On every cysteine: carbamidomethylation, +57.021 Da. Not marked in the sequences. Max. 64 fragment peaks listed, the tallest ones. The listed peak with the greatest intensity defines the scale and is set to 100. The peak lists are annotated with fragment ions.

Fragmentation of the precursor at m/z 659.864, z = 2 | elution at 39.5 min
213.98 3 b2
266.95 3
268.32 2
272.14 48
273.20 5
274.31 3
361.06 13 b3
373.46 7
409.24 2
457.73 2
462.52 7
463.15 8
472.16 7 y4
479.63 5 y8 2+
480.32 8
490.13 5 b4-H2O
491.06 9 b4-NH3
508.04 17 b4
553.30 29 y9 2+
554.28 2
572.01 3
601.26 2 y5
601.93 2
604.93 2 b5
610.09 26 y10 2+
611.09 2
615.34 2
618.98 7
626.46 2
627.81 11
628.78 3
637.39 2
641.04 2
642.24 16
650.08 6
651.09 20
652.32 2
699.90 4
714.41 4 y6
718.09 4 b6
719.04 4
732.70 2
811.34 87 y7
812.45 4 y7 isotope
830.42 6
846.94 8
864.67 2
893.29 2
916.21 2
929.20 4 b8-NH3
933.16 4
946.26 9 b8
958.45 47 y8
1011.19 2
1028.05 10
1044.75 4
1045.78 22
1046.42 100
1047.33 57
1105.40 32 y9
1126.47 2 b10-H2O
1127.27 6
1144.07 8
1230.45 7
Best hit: VNM[Oxidation]FPLEVVVR
Conf.: very strong
PTMs: oxidation on M3
Protein: Phosphoribosylaminoimidazole-succinocarboxamide synthase (purC, A0A2T5IIL1)
Protein positions: 84-94
Protein's organism: Trichococcus patagoniensis

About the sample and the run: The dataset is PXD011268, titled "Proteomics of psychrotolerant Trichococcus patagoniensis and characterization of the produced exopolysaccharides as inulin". Species of origin: Trichococcus patagoniensis. Sample conditions: strain: DSM 18806T; material: cells; treatment: growth at 30 °C; extract: French press lysate, in-gel tryptic digest; fraction: gel slice c. enzyme=trypsin. For these measurements the instrument was LTQ Orbitrap and fragmentation was done by CID. Expect fragment mass errors of up to 0.5 m/z.